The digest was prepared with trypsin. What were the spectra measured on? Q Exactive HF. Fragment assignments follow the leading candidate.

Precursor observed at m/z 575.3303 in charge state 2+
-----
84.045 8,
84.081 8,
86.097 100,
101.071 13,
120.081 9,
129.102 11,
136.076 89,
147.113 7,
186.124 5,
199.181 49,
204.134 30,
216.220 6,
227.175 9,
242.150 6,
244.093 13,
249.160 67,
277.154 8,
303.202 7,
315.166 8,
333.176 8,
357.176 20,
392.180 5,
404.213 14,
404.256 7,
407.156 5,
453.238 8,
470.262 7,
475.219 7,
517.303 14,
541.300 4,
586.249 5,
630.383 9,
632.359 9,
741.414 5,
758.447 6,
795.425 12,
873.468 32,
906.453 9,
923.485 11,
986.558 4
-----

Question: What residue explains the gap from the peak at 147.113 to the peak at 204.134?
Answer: The difference is 57.021, which corresponds to glycine (G), residue mass 57.021.

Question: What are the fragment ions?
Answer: {"y1": 147.113, "y2": 204.134, "y3": 303.202, "y6": 632.359, "y7": 795.425, "y8": 923.485, "b2": 227.175, "y1-H2O": 129.102, "y2-H2O": 186.124, "y8-NH3": 906.453, "y8-H2O^2": 453.238, "a2": 199.181, "internal-IQ": 242.150, "internal-QYD": 407.156, "imm(Q-NH3)": 84.045, "imm(K-NH3)": 84.081, "imm(L/I)": 86.097, "imm(Q)": 101.071, "imm(Y)": 136.076}

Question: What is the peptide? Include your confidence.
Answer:
- LIQYDITVGK, 0.99
Likely interfering peptide: YIDQLLAEGK [z=2] - b2 277.154, y3 333.176, b3 392.180, y4 404.213, y6 630.383, y8 873.468, y9 986.558